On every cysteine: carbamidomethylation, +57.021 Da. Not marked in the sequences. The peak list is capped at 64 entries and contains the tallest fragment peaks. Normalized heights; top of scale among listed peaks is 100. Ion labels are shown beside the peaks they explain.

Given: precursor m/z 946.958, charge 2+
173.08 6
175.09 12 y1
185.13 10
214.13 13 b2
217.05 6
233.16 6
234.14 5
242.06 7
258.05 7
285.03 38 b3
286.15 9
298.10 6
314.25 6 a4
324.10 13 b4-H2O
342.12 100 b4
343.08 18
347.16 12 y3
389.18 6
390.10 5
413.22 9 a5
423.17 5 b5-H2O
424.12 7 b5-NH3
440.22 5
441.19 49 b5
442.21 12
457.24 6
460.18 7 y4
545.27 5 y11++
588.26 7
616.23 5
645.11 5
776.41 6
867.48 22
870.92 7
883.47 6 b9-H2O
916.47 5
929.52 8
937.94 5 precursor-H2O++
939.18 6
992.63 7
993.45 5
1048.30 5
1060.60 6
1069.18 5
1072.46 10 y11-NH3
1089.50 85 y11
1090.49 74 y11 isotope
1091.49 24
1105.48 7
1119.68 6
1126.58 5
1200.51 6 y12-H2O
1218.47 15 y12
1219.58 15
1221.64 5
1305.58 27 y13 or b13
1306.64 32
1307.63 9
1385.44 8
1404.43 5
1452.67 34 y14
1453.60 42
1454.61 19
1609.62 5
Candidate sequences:
1. (fo)-NAAGVFSEPSESTGAITAR: 90%
Formula: C79H125N23O31; Calculated monoisotopic mass: 1891.8912 Da; Intensity explained: 58%; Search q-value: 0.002; Neutral mass: 1891.901 Da; Order not fixed by the main ion series: N1-A2, F6-S7, P9-A15, T17-A18

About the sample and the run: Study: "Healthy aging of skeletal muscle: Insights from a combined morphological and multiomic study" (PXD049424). The biological source of the sample is Homo sapiens. Recorded for this sample: material: skeletal muscle biopsy; clinical group: healthy (no neuromuscular disorder); extract: whole tissue protein lysate, tryptic digest. The protease here was trypsin. Mass spectrometer: Orbitrap Fusion Lumos. Fragmentation method: HCD. MS2 resolution: low (0.5 m/z tolerance).